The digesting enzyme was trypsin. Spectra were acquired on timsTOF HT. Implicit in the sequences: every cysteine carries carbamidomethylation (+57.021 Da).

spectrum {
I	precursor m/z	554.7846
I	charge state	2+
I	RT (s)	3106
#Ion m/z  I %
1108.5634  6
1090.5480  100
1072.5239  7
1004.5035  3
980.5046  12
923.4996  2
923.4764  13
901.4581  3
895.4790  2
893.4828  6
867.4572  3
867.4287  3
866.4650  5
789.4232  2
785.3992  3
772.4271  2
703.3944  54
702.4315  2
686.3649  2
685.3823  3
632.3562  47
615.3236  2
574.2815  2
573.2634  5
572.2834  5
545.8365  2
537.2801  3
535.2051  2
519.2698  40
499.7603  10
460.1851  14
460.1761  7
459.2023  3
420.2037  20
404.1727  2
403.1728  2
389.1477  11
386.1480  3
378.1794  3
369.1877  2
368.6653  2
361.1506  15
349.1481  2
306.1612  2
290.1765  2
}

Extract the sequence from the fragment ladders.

A neutral mass of 1107.555 Da follows from the precursor at m/z 554.7846 with charge 2+.

For the y series, read from the C-terminus and start from water plus a proton (19.018):
y2 306.1612: +287.1434 = a gap, perhaps M + R, or T + W
y3 420.2037: +114.0425 = N
y4 519.2698: +99.0661 = V
y5 632.3562: +113.0864 = L/I
y6 703.3944: +71.0382 = A
y7 866.4650: +163.0706 = Y
y8 923.4764: +57.0114 = G
y9 980.5046: +57.0282 = G
Spacing between the final y ion and MH+: 128.06 = Q

These steps get as far as QGGYALVN{287.1434}, leaving the gaps open. L stands for leucine or isoleucine, which have the same mass.

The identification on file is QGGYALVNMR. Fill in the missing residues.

287.1434 = MR (calculated 287.142)
Peptide mass: 1107.550 Da (calculated).

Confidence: very high
Assignments: y2 = 306.1612; y3 = 420.2037; y4 = 519.2698; y5 = 632.3562; y6 = 703.3944; y7 = 866.4650; y8 = 923.4764; y9 = 980.5046; y3-NH3 = 403.1728; y5-NH3 = 615.3236; y6-NH3 = 686.3649; b4-NH3 = 389.1477; b5-H2O = 459.2023; b5-NH3 = 460.1851; b6-H2O = 572.2834; b6-NH3 = 573.2634; b8-H2O = 785.3992; parent = 1108.5634